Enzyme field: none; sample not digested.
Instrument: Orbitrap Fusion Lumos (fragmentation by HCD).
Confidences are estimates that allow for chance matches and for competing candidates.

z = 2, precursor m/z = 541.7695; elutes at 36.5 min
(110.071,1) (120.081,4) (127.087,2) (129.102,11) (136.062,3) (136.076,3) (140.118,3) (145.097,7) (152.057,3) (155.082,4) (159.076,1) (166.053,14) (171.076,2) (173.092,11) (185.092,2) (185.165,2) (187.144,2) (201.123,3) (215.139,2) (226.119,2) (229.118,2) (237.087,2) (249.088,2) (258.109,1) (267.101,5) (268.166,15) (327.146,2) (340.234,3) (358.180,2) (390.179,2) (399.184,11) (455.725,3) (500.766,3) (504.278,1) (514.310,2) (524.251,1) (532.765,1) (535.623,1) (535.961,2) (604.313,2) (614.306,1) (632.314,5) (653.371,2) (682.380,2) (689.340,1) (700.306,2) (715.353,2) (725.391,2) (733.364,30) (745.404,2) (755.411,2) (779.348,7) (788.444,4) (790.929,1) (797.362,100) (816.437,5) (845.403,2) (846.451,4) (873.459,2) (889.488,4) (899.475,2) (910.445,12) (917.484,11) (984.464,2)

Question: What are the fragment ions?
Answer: y(1)+ (166.053), y(2)+ (267.101), y(5)+ (700.306), y(6)+ (797.362), y(6)++ (399.184), y(7)+ (910.445), y(7)++ (455.725), b(2)+ (173.092), b(6)+ (653.371), b(7)+ (816.437), b(8)+ (917.484), y(2)-H2O+ (249.088), y(6)-CH4SO+ (733.364), y(6)-H2O+ (779.348), y(6)-H2O++ (390.179), y(7)-CH4SO+ (846.451), b(2)-H2O+ (155.082), b(3)-H2O+ (268.166), b(8)-H2O+ (899.475), a(2)+ (145.097), a(7)+ (788.444), a(8)+ (889.488), prec-H2O++ (532.765), int TI-CO (187.144), int TI (215.139), int PRNYT (632.314), imm(Y) (136.076)

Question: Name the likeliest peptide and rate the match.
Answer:
* ATIPRNYTM[Oxidation] [high, 99%]

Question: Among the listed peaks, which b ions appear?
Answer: b2, b6, b7 and b8.

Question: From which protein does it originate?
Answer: Cytochrome P450 2A13 (CYP2A13, Q16696), residues 481 to 489; the same sequence is also encoded elsewhere (other genes: 2).

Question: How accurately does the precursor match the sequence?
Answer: Calculated m/z: 541.7686; error: +1.7 ppm.